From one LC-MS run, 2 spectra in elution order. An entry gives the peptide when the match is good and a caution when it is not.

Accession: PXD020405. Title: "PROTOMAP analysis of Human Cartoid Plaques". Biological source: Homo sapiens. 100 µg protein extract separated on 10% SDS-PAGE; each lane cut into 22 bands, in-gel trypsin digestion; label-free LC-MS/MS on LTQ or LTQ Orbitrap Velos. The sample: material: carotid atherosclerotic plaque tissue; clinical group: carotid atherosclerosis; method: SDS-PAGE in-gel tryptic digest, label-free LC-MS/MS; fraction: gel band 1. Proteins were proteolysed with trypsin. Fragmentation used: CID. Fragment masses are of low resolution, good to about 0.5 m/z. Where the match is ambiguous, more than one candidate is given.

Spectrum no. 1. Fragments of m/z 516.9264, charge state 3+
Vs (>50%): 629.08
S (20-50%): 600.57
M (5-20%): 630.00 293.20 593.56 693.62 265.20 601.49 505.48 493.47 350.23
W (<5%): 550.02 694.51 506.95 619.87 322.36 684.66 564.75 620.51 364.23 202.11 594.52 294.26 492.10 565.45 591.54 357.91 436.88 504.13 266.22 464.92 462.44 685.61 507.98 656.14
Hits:
#1 YEASILTHD(+57.02)SSIR (uncertain)
#2 YEASILTH(+57.02)DSSIR (outside chance)
Ions assigned, assuming the first:
y8^2	493.47
y9^2 +I	550.02
y10^2 +S	593.56
y11^2 +A	629.08
y12^2 +E	693.62
b2 +YE	293.20
b3 +A	364.23
a2	265.20

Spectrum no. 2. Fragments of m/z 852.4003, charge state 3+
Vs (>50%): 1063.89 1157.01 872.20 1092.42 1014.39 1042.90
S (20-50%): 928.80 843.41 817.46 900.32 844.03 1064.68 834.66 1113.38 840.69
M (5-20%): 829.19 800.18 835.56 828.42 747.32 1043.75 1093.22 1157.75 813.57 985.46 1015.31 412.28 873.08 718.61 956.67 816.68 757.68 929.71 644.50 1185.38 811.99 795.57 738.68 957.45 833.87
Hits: unassigned